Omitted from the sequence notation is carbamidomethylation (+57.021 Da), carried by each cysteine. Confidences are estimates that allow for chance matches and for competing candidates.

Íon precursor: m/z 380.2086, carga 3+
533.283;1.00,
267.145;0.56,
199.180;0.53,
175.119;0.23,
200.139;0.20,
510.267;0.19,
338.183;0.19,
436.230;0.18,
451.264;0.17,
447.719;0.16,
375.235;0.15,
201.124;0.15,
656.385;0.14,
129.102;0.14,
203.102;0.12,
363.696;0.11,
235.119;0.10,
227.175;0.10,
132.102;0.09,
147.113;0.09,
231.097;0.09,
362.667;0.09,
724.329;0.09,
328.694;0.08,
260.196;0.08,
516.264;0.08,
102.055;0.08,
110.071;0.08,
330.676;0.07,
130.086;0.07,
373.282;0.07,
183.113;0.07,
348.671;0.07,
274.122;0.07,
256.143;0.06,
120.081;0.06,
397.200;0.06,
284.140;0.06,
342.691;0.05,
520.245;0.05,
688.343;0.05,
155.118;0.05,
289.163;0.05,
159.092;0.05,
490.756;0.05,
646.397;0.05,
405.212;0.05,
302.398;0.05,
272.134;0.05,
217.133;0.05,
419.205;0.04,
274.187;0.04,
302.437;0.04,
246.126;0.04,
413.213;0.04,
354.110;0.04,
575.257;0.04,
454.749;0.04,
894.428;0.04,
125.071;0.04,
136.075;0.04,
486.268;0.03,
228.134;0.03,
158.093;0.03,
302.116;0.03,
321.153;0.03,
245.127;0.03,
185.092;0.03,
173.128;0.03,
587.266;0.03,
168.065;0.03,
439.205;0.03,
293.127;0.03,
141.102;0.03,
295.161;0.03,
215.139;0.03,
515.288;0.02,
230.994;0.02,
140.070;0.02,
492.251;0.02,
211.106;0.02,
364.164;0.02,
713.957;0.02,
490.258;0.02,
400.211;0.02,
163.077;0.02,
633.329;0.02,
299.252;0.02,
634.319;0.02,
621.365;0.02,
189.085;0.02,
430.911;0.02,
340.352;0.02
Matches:
1. KAEEEHLGIL (medium, 80%)
Precursor neutral mass: 1137.604 Da
Fragment assignments:
102.06: imm E
110.07: imm H
132.10: y1
183.11: b2-NH3
200.14: b2
227.18: y2-H2O
362.67: b6 2+
419.21: b7 2+
439.21: b8-NH3 2+
447.72: b8 2+
587.27: b5
724.33: b6
894.43: b8

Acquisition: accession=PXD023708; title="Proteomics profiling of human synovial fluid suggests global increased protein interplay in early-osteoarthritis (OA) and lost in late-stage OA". Taxonomy: Homo sapiens. Experimental condition: material: synovial fluid; clinical group: knee osteoarthritis. Digestion protease: trypsin. Measured on Q Exactive HF-X (HCD).